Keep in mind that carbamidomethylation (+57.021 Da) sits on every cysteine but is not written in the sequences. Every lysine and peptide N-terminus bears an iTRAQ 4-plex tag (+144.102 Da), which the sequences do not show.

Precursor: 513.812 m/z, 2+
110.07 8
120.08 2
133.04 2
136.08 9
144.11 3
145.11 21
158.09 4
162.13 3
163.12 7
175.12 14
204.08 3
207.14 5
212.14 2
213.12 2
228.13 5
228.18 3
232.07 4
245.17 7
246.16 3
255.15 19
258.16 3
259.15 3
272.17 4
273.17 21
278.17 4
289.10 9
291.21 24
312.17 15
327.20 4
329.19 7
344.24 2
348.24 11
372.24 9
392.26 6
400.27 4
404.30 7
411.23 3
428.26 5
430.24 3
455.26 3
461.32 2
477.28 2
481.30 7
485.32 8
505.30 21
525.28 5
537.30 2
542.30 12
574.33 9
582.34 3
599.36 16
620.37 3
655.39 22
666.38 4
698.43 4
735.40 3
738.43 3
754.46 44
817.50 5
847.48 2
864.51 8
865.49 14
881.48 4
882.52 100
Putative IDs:
1. QVLNVGPR: firm
Modifications: only the fixed ones
Bonds covered: 7 of 7
Neutral mass: 1025.609 Da
Marked peaks: [(145.11, "whole tag"), (158.09, "y1-NH3"), (175.12, "y1"), (228.13, "internal-LN"), (245.17, "a1"), (255.15, "y2-NH3"), (272.17, "y2"), (273.17, "b1"), (312.17, "y3-NH3"), (327.20, "internal-VLN"), (329.19, "y3"), (344.24, "a2"), (372.24, "b2"), (411.23, "y4-NH3"), (428.26, "y4"), (485.32, "b3"), (505.30, "prec-NH3 2+"), (525.28, "y5-NH3"), (542.30, "y5"), (582.34, "b4-NH3"), (599.36, "b4"), (655.39, "y6"), (698.43, "b5"), (738.43, "b6-NH3"), (754.46, "y7")]

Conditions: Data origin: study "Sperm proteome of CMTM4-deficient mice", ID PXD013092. Taxonomy: Mus musculus. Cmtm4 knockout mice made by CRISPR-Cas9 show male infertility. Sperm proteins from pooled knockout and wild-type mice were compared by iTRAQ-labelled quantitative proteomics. Recorded for this sample: material: sperm; itraq mix: Cmtm4 knockout and wild type. Cleaved with trypsin. For these measurements the instrument was Q Exactive.